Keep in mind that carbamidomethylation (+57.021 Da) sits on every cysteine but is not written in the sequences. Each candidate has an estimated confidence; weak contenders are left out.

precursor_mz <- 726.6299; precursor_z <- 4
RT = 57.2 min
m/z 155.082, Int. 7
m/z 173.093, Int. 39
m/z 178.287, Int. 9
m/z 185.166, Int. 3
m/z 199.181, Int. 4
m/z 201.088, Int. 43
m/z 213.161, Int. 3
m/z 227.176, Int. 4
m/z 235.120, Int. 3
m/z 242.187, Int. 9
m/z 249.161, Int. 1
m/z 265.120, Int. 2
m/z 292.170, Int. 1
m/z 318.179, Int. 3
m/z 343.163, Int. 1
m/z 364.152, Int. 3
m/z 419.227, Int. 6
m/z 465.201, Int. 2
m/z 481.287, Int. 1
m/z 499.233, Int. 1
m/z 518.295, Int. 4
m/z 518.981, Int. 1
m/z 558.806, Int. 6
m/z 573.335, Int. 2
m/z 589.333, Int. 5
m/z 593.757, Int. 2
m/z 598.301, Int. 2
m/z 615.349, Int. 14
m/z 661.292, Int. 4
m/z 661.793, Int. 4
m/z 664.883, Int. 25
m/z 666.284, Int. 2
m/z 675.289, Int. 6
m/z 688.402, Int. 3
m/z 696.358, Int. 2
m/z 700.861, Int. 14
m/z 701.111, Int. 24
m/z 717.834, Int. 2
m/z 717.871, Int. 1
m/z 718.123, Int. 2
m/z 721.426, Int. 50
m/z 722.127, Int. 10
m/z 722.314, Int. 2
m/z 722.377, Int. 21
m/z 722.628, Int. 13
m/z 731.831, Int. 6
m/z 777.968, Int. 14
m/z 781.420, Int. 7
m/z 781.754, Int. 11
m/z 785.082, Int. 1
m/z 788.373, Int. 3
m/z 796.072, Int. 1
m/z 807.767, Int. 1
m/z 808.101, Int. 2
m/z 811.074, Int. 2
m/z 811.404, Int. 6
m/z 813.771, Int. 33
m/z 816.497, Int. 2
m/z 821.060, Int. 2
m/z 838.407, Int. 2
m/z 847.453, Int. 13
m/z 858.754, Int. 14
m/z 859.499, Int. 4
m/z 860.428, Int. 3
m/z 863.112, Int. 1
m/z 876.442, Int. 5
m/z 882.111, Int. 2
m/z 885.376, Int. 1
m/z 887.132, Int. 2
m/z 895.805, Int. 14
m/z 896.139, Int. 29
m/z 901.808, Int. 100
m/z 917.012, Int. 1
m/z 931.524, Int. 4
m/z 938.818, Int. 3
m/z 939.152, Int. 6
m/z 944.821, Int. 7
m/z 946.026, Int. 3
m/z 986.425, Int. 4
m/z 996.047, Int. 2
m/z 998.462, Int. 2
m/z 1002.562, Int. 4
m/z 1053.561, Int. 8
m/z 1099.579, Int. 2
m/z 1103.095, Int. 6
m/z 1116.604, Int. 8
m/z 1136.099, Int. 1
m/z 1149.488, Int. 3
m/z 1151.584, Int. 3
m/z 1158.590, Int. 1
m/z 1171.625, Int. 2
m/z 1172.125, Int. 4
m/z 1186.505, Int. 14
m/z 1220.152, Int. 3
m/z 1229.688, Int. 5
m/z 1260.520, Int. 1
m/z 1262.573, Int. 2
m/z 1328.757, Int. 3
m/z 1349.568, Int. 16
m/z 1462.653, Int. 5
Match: AEYTPHVDTGDYIIVLNADKVAVTGNK
ID confidence: 0.99
Monoisotopic mass: 2902.4713 Da
Error: +6.6 ppm
Share of listed intensity explained: 74%
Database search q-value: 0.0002
From protein: Large ribosomal subunit protein uL13 (rplM, P0AA12)
Protein's organism: Escherichia coli
Observed mass: 2902.490 Da
Order not fixed by the main ion series: T9-G10, G25-K27
Peak annotations:
| m/z | ion |
|---|---|
| 901.81 | y25+++ |
| 721.43 | y14++ |
| 201.09 | b2 |
| 173.09 | a2 |
| 813.77 | y23+++ |
| 664.88 | y13++ |
| 722.38 | parent-NH3++++ |
| 1349.57 | b12 |
| 777.97 | y15++ |
| 615.35 | y12++ |
| 1186.51 | b11 |
| 722.63 | parent-NH3++++ M+1 |
| 847.45 | y24+++ |
| 781.75 | y22+++ M+1 |
| 722.13 | parent-H2O++++ |
| 1053.56 | y20++ |
| 1116.60 | y11 |
| 944.82 | y26+++ |
| 781.42 | y22+++ |
| 419.23 | y4 |
| 675.29 | b12++ |
| 731.83 | b13++ |
| 558.81 | y11++ |
| 1103.10 | y21++ |
| 1229.69 | y12 |
| 1462.65 | b13 |
| 589.33 | y6 |
| 199.18 | int. II-CO |
| 518.30 | y5 |
| 931.52 | y9 |
| 859.50 | y16++ |
| 1002.56 | y10 |
| 227.18 | int. II |
| 1172.13 | y22++ M+1 |
| 235.12 | int. PH |
| 1328.76 | y13 |
| 213.16 | int. IV |
| 788.37 | b14++ |
| 1220.15 | y23++ |
| 688.40 | y7 |
| 364.15 | b3 |
| 318.18 | y3 |
| 185.17 | int. IV-CO |
| 593.76 | b11++ |
| 265.12 | int. YT |
| 996.05 | y19++ |
| 666.28 | b12-H2O++ |
| 465.20 | b4 |
| 1099.58 | y11-NH3 |
| 1171.63 | y22++ |
| 573.34 | y16+++ |
| 816.50 | y8 |
| 481.29 | y14+++ |
| 917.01 | y17++ |
| 499.23 | int. YTPH |
| 796.07 | b22+++ |
| 518.98 | y15+++ |

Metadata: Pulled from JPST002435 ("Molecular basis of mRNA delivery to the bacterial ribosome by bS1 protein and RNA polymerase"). The sample was taken from Escherichia coli. Experimental condition: fraction: peptide SEC fraction 7. For digestion, trypsin was used. Note that the data were acquired on Orbitrap Fusion Lumos with HCD fragmentation.